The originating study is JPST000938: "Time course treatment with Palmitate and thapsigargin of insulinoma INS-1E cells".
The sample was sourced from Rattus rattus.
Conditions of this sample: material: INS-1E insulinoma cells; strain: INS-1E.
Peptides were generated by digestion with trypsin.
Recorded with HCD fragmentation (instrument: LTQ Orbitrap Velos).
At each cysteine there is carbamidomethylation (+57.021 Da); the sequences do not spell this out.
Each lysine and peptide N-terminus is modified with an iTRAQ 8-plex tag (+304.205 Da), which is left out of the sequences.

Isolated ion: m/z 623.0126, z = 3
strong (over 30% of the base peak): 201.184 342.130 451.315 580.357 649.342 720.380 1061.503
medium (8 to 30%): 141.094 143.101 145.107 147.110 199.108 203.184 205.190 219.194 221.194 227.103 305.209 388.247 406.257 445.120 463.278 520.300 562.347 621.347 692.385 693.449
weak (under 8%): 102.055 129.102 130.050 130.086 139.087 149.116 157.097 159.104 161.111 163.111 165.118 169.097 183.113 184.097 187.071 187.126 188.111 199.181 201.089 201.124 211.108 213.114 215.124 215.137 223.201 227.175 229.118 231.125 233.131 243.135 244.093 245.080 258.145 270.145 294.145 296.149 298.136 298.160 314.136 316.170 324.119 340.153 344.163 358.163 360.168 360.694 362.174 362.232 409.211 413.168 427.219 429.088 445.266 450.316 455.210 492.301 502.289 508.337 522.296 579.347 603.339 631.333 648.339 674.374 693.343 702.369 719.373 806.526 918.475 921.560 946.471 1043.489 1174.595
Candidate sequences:
1) TGGEAPEDLLEK | confident, 99%
Molecular formula: C67[13C]14H135N19[15N]2O28
Explained intensity: 70%
Residues the ladder does not order: P6-E7
Peaks accounted for: 342.130 int. PED, 649.342 b(4), 720.380 b(5), 451.315 y(1), 580.357 y(2), 1061.503 b(8), 227.103 int. PE, 621.347 a(4), 520.300 b(3), 692.385 a(5), 562.347 y(2)-H2O, 199.108 int. PE-CO, 406.257 b(1), 693.449 y(3), 463.278 b(2), 305.209 cleaved tag, 201.124 int. DL-CO, 702.369 b(5)-H2O, 631.333 b(4)-H2O, 413.168 int. APED, 215.137 int. LE-CO, 102.055 E immonium, 324.119 int. PED-H2O, 229.118 int. DL, 455.210 int. PEDL, 199.181 int. LL-CO, 1043.489 b(8)-H2O, 946.471 b(7), 445.266 b(2)-H2O, 1174.595 b(9), 243.135 int. LE, 674.374 y(9)^2, 502.289 b(3)-H2O, 169.097 int. AP, 921.560 y(5), 492.301 a(3), 806.526 y(4), 245.080 int. ED, 244.093 int. GGE, 340.153 int. EDL-H2O, 918.475 a(7), 358.163 int. EDL, 187.071 int. GE, 227.175 int. LL, 201.089 int. EA, 298.136 int. EAP